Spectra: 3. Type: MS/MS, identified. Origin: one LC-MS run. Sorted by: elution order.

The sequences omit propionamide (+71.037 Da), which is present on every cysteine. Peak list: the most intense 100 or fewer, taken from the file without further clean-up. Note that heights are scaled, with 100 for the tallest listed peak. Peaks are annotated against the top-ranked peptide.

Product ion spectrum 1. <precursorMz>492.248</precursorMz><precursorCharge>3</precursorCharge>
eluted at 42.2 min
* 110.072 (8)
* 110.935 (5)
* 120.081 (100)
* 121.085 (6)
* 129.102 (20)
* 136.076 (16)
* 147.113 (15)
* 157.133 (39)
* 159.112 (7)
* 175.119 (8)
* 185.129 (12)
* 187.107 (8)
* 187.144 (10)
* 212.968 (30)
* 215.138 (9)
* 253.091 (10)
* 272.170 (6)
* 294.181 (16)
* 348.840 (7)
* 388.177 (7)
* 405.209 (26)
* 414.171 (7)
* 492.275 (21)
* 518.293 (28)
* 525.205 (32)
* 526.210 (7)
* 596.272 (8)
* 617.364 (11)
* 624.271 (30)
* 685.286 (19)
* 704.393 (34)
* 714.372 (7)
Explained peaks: 120.081 immonium F, 704.393 y7+, 525.205 b5+, 624.271 b6+, 518.293 y5+, 405.209 y4+, 129.102 y1-H2O+, 147.113 y1+, 617.364 y6+, 253.091 b2+, 187.107 y2-NH3+, 110.072 immonium H, 526.210 b5+ isotope, 121.085 immonium F isotope
Matches:
- DHSGQVFSVISNGK (prob. 0.99)
Chemical formula: C63H99N19O22; Bond coverage: 8 of 13; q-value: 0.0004

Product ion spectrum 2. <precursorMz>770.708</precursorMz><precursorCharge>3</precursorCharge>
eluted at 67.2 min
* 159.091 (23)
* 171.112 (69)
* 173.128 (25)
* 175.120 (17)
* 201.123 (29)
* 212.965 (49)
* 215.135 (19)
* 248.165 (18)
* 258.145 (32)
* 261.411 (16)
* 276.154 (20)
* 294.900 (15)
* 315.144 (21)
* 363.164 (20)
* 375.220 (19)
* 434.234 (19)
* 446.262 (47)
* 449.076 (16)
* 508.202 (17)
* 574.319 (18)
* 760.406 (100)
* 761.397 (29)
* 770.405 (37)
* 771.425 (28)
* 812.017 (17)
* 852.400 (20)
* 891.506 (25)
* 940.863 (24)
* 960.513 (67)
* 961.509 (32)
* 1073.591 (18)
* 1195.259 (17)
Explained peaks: 760.406 y6+, 171.112 b2+, 960.513 y8+, 446.262 y4+, 258.145 y2-H2O+, 961.509 y8+ isotope, 201.123 internal SL, 173.128 internal SL-CO, 159.091 immonium W, 315.144 internal WQ, 276.154 y2+, 375.220 y3+, 1073.591 y9+, 574.319 y5+
Matches:
- AVAGYTDPCSGGSLSLWQAVEK (prob. 0.90)
Chemical formula: C101H156N26O34S; Bond coverage: 8 of 21; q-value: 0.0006

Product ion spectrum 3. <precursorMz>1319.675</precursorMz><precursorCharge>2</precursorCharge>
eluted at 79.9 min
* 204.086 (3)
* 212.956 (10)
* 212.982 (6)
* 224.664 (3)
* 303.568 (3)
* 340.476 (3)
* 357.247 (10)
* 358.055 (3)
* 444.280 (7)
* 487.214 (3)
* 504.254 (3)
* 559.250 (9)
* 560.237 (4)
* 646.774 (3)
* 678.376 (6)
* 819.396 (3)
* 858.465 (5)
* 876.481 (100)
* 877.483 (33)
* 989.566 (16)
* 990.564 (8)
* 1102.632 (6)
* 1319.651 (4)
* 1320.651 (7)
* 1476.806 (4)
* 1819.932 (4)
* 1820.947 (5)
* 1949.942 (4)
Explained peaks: 876.481 y8+, 877.483 y8+ isotope, 989.566 y9+, 357.247 y3+, 559.250 b5-H2O+, 990.564 y9+ isotope, 444.280 y4+, 678.376 y6+, 1102.632 y10+, 1820.947 y16+ isotope, 858.465 y8-H2O+, 560.237 b5-NH3+, 1819.932 y16+, 1476.806 y13+, 819.396 b7+
Matches:
- ESVNFLESQQNM(+15.99)LLIPTSFSPLK (prob. 0.90)
Chemical formula: C118H188N28O38S; Bond coverage: 8 of 22; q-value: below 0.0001

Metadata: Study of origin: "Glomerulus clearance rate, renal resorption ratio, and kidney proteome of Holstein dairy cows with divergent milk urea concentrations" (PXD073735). Species of origin: Bos taurus. Kidney cortex and medulla powder was lysed, separated by SDS-PAGE, and each lane cut into 10 slices for in-gel trypsin digestion. Peptides were run on EASY-nLC 1200 C18 nanoLC with a Q Exactive HF Orbitrap; slice data merged per animal. The sample: strain: German Holstein; material: kidney cortex and medulla; medium: total mixed ration, 15% crude protein. Cleaved with trypsin. The experiment used Q Exactive HF as its mass spectrometer.